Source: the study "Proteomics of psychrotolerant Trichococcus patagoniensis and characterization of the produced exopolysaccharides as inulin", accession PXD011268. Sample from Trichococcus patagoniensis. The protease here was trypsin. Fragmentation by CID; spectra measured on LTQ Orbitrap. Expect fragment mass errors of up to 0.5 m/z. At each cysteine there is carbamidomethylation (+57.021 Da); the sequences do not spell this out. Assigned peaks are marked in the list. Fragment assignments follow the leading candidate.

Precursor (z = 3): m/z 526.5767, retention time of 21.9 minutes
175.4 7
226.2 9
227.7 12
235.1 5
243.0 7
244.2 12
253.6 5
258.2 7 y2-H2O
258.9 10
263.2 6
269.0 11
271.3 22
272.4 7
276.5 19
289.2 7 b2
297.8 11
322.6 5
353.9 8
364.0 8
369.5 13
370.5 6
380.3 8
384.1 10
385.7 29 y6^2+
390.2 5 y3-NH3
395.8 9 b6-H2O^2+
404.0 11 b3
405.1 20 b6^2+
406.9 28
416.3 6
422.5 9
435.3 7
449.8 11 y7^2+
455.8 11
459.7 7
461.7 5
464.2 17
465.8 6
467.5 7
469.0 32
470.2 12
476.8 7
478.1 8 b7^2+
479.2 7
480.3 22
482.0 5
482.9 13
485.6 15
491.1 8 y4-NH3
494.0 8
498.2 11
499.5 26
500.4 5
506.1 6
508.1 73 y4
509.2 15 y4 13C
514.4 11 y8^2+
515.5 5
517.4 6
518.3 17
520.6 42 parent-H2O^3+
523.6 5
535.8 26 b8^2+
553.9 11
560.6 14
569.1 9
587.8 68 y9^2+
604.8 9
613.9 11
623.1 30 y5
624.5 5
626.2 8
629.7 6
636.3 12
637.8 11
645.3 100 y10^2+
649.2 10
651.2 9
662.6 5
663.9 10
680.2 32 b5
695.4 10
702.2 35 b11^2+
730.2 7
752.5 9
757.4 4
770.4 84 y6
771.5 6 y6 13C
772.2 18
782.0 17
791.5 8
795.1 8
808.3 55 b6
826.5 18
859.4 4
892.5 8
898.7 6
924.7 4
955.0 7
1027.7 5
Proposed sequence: CKDFEKFDTMTR, confident
Modified residues: only the fixed ones
Formula: C67H104N18O22S2
Calculated monoisotopic mass: 1576.7014 Da
Matched intensity: 47%
Bonds covered: 8 of 11
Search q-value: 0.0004
Species: Trichococcus patagoniensis